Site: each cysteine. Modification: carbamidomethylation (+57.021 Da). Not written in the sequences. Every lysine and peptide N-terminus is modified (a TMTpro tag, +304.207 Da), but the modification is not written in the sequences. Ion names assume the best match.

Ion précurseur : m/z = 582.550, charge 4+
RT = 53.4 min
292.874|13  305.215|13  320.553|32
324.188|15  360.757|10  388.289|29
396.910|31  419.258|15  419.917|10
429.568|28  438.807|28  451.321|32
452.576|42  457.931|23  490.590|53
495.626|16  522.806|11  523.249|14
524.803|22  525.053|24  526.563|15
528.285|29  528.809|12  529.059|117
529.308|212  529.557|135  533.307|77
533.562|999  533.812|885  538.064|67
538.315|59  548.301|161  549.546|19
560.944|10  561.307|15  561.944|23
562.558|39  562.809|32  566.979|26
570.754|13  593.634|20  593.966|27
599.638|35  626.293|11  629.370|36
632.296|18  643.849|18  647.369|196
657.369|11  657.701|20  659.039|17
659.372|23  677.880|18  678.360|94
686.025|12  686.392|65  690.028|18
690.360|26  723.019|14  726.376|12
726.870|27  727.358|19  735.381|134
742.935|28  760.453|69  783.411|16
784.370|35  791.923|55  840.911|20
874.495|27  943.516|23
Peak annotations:
- y1, 451.321
- y3++, 360.757
- y4++, 438.807
- y4+++, 292.874
- y7++, 643.849
- y7+++, 429.568
- y9++, 784.370
- y9+++, 523.249
- y10++, 840.911
- y10+++, 560.944
- y11+++, 593.966
- b1, 419.258
- b2, 548.301
- b3, 647.369
- b4, 760.453
- b5, 874.495
- b12+++, 626.293
- y8-H3PO4++, 678.360
- y9-H3PO4++, 735.381
- y10-H3PO4++, 791.923
- b6-H3PO4, 943.516
- whole tag, 305.215
Putative peptide: NEVINS[Phospho]NDT[Phospho]RLRK
Conf.: very strong
Chemical formula: C79[13C]14H163N25[15N]4O35P2
Monoisotopic mass: 2326.1693 Da
Explained intensity: 23%
Bonds covered: 9 of 12
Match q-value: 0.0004
Source protein: Major facilitator superfamily-related transporter, putative (PF3D7_0614300, C6KSY4)
Residues: 7-19
Species: Plasmodium falciparum
Precursor neutral mass: 2326.171 Da

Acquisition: Derived from Plasmodium falciparum 3D7. Recorded for this sample: strain: 3D7; material: schizonts; treatment: compound 2 for 2 h then washout for 15 min; extract: phosphopeptides (SMOAC TiO2 and Fe-NTA), high pH reversed-phase fraction; tmt mix: PKG-GFP control, pkg T695A and pkg T695E lines (rapamycin treated), 3 biological x 2 technical replicates; fraction: 4. Peptides were generated by digestion with trypsin. Fragment spectra were generated by CID and measured on Orbitrap Eclipse.